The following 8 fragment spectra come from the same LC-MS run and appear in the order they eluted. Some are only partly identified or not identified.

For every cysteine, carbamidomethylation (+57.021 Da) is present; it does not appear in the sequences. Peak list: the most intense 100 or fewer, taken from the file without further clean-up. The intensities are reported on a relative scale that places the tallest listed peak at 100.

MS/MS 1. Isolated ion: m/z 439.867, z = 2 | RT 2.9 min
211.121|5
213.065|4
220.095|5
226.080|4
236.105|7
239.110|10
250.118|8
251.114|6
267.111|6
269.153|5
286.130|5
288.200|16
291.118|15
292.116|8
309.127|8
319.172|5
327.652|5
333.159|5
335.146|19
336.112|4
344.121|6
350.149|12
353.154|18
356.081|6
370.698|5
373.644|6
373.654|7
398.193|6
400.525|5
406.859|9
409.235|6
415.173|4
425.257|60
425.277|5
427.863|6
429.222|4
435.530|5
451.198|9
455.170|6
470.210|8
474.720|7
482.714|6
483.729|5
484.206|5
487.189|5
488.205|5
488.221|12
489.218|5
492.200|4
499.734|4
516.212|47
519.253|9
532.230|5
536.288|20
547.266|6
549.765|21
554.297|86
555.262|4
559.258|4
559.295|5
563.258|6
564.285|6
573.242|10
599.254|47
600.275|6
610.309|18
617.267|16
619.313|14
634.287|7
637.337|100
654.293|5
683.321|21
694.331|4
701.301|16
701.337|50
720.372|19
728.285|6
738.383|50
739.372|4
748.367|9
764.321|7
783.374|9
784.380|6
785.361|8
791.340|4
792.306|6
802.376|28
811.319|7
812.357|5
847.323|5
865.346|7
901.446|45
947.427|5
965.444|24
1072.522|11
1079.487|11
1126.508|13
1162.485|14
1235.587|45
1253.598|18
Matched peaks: none made
Ranking: no peptide assigned
Observed mass: 877.719 Da
A peptide near this m/z would explain some peaks: HTNYTM[Oxidation]EHIR (3+, m/z 439.87): b3 353.154, b5 617.267, y5 701.337, y7 965.444, y8 1079.487

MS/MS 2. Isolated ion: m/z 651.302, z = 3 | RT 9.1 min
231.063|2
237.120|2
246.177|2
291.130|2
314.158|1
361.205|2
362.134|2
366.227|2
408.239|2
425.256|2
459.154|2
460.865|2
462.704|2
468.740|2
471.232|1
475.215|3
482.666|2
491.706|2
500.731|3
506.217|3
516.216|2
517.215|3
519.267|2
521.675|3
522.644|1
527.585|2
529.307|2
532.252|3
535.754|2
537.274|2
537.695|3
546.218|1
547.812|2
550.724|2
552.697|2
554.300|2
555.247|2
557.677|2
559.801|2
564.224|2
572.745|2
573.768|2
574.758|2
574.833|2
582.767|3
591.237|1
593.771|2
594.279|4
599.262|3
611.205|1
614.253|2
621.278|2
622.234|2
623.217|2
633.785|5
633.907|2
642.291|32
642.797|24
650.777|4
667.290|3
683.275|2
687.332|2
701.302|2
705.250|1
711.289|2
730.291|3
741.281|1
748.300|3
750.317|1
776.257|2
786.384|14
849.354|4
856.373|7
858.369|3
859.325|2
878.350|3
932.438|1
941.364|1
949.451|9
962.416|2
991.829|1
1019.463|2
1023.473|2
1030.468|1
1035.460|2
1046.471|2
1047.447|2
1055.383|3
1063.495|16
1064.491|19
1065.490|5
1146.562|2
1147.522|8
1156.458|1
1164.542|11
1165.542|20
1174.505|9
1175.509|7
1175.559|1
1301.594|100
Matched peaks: none made
Ranking: no reliable match
Observed mass: 1950.884 Da

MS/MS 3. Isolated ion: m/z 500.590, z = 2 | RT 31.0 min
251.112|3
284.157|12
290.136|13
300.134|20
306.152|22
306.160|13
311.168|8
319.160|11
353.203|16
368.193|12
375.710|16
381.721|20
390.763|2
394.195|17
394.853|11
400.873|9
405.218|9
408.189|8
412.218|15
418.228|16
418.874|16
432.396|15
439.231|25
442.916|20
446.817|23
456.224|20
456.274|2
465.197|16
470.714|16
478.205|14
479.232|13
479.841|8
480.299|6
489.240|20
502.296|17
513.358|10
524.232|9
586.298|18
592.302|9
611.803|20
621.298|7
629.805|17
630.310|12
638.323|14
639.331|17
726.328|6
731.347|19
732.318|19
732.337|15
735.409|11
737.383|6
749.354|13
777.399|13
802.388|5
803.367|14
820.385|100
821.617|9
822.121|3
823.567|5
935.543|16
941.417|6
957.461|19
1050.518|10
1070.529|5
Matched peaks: none made
Ranking: no reliable match
Observed mass: 999.165 Da

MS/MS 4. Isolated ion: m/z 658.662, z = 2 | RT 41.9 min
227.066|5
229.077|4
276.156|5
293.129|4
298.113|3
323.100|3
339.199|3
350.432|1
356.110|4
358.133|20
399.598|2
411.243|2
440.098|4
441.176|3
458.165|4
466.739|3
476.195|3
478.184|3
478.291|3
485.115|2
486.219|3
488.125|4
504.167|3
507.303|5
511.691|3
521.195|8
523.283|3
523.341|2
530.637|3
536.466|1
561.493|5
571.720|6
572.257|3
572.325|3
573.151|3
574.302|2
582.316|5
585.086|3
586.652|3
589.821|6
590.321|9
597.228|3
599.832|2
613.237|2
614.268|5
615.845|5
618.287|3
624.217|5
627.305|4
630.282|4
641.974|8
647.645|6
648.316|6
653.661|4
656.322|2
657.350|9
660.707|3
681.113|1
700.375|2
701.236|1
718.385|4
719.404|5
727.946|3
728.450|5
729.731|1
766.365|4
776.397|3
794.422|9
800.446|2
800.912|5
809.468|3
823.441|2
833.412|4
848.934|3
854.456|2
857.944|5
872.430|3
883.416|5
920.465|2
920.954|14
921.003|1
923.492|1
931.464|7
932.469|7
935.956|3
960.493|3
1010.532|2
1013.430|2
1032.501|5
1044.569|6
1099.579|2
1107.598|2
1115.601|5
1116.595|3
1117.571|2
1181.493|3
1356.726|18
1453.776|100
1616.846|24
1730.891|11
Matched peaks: none made
Ranking: unidentified
Observed mass: 1315.309 Da

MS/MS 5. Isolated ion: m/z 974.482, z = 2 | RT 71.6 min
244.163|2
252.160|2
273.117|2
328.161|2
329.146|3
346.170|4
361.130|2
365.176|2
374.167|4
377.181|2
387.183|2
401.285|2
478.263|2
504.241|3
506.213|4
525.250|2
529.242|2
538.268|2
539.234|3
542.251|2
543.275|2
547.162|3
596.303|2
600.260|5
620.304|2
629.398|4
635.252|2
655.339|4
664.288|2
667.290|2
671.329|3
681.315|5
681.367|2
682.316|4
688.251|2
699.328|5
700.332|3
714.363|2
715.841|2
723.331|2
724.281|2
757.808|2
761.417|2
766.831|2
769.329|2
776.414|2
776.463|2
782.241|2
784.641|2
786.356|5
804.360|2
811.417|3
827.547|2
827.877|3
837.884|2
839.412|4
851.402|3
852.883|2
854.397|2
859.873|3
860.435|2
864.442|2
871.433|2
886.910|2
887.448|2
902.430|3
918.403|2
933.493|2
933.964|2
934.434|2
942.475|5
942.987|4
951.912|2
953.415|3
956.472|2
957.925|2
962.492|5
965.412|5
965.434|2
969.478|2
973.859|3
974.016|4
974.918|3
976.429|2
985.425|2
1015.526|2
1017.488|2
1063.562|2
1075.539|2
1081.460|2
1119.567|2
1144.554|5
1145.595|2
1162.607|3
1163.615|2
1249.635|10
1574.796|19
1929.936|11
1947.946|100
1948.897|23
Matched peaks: [(273.117, "b3"), (346.170, "a4"), (374.167, "b4"), (401.285, "y3"), (600.260, "b6"), (629.398, "y5"), (671.329, "a7"), (681.315, "b7-18"), (682.316, "b7-18 13C"), (699.328, "b7"), (700.332, "b7 13C"), (769.329, "b8-17"), (786.356, "b8"), (962.492, "y8"), (1145.595, "y10-17"), (1162.607, "y10"), (1163.615, "y10 13C"), (1249.635, "y11"), (1574.796, "y14"), (1947.946, "p")]
Ranking: {"TGNTPEVSTVDAM[Oxidation]LDLIR": 0.90}
Observed mass: 1946.949 Da

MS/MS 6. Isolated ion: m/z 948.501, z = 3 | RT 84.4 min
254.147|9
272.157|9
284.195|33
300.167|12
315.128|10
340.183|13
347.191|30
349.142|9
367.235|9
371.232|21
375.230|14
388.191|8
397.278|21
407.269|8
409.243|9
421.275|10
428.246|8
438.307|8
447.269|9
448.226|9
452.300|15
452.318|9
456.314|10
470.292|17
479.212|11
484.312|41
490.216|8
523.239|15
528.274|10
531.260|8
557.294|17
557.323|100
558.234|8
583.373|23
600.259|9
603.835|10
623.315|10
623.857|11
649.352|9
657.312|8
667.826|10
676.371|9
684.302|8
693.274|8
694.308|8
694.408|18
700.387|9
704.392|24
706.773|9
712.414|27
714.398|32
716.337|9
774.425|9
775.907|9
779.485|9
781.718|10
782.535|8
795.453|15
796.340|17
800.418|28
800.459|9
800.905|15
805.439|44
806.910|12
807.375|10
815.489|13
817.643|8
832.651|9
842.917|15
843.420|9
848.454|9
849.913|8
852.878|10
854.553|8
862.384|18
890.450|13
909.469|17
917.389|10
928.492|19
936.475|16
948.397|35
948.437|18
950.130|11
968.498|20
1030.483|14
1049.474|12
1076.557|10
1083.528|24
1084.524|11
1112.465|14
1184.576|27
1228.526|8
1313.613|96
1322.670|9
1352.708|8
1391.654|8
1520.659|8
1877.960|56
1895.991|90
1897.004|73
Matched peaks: none made
Ranking: no reliable match
Observed mass: 2842.481 Da

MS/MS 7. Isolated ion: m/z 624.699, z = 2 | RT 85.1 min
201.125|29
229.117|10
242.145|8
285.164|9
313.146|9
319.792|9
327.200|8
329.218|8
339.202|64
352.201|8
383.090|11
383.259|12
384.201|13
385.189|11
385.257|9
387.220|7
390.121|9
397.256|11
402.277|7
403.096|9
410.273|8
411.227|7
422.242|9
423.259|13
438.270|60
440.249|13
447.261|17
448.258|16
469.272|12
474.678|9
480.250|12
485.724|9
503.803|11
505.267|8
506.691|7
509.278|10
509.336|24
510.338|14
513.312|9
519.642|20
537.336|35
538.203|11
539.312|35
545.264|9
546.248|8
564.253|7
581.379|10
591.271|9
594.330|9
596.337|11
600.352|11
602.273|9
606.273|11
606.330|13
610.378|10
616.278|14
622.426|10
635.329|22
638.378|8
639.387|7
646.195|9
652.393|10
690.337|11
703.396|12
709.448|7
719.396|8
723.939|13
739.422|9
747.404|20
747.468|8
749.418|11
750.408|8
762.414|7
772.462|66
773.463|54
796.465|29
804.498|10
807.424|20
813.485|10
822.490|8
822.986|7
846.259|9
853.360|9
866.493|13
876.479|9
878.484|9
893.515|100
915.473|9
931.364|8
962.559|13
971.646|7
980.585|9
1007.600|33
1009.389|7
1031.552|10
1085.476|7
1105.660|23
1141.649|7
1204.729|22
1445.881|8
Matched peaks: none made
Ranking: no peptide assigned
Observed mass: 1247.383 Da

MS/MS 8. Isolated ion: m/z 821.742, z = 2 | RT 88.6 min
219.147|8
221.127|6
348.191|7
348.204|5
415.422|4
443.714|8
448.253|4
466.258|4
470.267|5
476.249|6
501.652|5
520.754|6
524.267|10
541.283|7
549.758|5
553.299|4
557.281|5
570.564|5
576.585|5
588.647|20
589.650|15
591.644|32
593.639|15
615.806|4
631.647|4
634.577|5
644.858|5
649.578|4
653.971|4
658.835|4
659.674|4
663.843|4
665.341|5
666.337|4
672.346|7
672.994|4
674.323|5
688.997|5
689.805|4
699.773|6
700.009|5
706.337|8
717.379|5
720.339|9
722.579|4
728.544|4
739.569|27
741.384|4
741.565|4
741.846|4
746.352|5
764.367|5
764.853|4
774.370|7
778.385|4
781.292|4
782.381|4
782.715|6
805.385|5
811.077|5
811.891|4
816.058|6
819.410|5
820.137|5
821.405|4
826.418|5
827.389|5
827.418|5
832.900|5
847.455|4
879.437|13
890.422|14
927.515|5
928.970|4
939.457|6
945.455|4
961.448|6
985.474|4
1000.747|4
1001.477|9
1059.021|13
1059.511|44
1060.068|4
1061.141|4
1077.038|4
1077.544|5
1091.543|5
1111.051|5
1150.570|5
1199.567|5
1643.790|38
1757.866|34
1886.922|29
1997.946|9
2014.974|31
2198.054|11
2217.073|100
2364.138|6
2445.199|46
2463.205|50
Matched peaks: none made
Ranking: no confident match
Observed mass: 1641.469 Da

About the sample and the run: Sample origin: Bos taurus. Embryo pools lysed, reduced, alkylated and Trypsin/LysC digested with PreOmics iST kit; one embryo-equivalent (~300 ng) on Aurora C18 nanoLC column, 120 min gradient, timsTOF Pro DDA-PASEF; spectral counting quantification. Sample details: strain: Holstein (donor dams); material: pooled embryos; setting: developed in vivo; time: blastocyst. The proteins had been digested by trypsin. Instrument: timsTOF Pro.